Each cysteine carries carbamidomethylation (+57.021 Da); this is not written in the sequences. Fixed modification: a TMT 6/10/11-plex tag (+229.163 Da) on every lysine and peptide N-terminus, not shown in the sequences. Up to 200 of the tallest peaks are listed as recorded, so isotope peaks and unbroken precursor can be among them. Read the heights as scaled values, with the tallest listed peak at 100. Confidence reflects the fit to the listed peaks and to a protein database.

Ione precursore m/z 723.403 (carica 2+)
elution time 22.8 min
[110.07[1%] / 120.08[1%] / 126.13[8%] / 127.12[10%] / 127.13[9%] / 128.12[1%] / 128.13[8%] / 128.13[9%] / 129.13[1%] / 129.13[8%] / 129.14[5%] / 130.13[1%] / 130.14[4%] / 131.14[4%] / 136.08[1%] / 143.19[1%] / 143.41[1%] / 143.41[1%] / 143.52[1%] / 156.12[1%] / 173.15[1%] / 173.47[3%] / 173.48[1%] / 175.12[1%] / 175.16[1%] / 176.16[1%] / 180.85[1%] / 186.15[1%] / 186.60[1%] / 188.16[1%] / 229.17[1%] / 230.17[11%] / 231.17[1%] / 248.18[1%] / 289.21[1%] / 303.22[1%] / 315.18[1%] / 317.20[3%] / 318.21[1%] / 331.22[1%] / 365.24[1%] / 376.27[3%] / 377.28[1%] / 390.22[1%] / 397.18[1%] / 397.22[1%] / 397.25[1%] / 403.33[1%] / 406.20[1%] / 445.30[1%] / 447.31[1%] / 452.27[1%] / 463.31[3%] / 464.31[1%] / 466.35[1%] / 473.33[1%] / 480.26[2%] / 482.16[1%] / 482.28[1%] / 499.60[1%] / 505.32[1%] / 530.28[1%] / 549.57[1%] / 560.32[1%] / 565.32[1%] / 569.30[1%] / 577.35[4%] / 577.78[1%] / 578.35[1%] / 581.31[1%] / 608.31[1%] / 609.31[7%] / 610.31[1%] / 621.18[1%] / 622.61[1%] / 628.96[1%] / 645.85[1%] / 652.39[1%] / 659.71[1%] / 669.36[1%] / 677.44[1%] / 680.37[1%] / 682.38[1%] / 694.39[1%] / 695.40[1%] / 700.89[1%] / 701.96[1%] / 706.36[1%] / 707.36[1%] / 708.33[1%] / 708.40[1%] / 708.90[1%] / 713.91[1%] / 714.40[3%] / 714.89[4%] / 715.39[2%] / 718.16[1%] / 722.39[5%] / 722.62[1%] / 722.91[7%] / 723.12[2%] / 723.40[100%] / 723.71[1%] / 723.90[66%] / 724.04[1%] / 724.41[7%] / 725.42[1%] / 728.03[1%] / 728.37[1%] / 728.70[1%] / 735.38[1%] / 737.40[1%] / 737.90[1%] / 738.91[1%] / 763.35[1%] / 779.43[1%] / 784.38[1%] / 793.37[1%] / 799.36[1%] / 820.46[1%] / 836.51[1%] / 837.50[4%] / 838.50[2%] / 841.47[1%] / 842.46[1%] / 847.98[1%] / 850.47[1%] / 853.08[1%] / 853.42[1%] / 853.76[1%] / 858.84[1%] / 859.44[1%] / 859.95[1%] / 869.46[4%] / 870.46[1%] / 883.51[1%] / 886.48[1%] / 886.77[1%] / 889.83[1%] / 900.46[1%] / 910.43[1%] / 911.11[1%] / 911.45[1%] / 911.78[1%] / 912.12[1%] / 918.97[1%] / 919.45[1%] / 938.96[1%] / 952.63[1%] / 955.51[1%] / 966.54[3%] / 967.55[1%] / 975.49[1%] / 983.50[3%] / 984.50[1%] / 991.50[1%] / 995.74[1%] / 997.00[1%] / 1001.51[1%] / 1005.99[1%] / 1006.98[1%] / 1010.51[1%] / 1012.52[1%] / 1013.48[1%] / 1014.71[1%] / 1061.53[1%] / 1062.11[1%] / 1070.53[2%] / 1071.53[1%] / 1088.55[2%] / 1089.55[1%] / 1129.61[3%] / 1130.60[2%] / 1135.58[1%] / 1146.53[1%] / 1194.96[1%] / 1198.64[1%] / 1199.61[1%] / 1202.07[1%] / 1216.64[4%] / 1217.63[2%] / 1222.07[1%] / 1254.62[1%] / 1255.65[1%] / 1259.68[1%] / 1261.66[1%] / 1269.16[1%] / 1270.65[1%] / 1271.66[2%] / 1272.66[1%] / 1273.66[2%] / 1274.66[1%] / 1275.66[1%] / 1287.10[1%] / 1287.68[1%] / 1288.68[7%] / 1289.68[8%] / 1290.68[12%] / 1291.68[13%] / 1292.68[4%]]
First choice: SYELFNSK
Probability correct: 99%
Modifications: only the fixed ones
Chemical formula: C61[13C]8H106N12[15N]2O19
Theoretical neutral mass: 1444.7968 Da
Bond coverage: 6 of 7
Protein: NADPH--cytochrome P450 reductase (cprA, G0S5R5)
Taxon: Chaetomium thermophilum
Measured neutral mass: 1444.791 Da
Order taken from the database: L4-F5
Labelled peaks: immonium F 120.08, tag reporter 126.13, tag reporter 127.12, tag reporter 127.13, tag reporter 128.12, tag reporter 128.13, tag reporter 128.13, tag reporter 129.13, tag reporter 129.13, tag reporter 129.14, tag reporter 130.13, tag reporter 130.14, tag reporter 131.14, immonium Y 136.08, whole tag 230.17, whole tag M+1 231.17, a1 289.21, b1 317.20, b1 M+1 318.21, y1 376.27, y1 M+1 377.28, YEL internal 406.20, y2-H2O 445.30, a2 452.27, y2 463.31, y2 M+1 464.31, b2 480.26, y3-NH3 560.32, y3 577.35, y3 M+1 578.35, a3 581.31, b3 609.31, b3 M+1 610.31, precursor-H2O++ 714.40, precursor-NH3++ 714.89, precursor-NH3++ M+1 715.39, precursor++ 723.40, precursor++ M+1 723.90, precursor++ M+2 724.41, y5 837.50, y5 M+1 838.50, a5 841.47, a5 M+1 842.46, b5 869.46, b5 M+1 870.46, a6 955.51, y6 966.54, y6 M+1 967.55, b6 983.50, b6 M+1 984.50, b7 1070.53, b7 M+1 1071.53, y7 1129.61, y7 M+1 1130.60

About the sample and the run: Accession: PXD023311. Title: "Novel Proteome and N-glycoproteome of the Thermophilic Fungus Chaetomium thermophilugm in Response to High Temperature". The sample was sourced from Thermochaetoides thermophila. The sample: strain: CGMCC 3.17990; material: mycelium; medium: CCM medium; time: 3 days growth; temperature: 30, 50 and 55 °C mixed in one TMT set; fraction: 10. Protease: trypsin. Acquired on Q Exactive Plus with HCD.